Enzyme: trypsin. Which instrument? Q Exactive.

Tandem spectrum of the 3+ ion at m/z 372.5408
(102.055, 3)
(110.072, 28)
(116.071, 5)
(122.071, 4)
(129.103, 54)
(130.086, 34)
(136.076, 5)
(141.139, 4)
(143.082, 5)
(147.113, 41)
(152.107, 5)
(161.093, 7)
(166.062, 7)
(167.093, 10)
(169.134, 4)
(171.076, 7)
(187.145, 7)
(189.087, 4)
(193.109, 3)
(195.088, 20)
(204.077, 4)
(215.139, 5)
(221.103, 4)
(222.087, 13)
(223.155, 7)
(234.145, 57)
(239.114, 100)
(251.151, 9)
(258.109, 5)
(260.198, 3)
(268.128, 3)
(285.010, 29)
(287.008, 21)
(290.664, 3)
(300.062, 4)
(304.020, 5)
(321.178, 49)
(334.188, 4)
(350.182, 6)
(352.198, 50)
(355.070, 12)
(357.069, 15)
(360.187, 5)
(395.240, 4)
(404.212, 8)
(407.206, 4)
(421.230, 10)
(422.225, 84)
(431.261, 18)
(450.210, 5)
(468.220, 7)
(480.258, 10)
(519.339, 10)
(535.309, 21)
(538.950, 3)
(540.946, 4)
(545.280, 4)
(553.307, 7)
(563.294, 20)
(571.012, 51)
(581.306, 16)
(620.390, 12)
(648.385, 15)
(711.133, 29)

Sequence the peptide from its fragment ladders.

The precursor at m/z 372.5408, charge 3+, has a neutral mass of 1114.601 Da.

From a start of water plus a proton (19.018), the y ions read from the C-terminal end:
y1 147.113: +128.095 = K
y2 234.145: +87.032 = S
y3 321.178: +87.033 = S
y4 422.225: +101.047 = T
y5 535.309: +113.084 = L/I
Last y ion to whole peptide (MH+): 580.30 = a stretch that the mass alone does not identify

b ladder, read from the N-terminal end, beginning with a proton (1.007):
b2 239.114: +238.107 = a gap that may be H + T (this step gives no order)
b3 352.198: +113.084 = L/I
b 480.258: +128.060 = a gap that may be Q, or A + G (this step gives no order)
b 581.306: +101.048 = T

Sequence with mass gaps: (238.107 Da)L(128.060 Da)TLTSSK. I and L are not distinguished.

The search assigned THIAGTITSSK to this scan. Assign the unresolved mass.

238.107 = TH (calculated 238.107)
128.060 = AG (calculated 128.059)
Calculated mass 1114.598 Da; observed 1114.601 Da.

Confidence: firm
Ion assignments: 110.072 is immonium H | 129.103 is y1-H2O+ | 130.086 is y1-NH3+ | 147.113 is y1+ | 161.093 is y3++ | 171.076 is TS-H2O internal | 187.145 is TI-CO internal | 189.087 is TS internal | 215.139 is TI internal | 221.103 is b2-H2O+ | 223.155 is HI-CO internal | 234.145 is y2+ | 239.114 is b2+ | 251.151 is HI internal | 321.178 is y3+ | 334.188 is b3-H2O+ | 352.198 is b3+ | 404.212 is y4-H2O+ | 422.225 is y4+ | 480.258 is b5+ | 535.309 is y5+ | 553.307 is a6+ | 563.294 is b6-H2O+ | 581.306 is b6+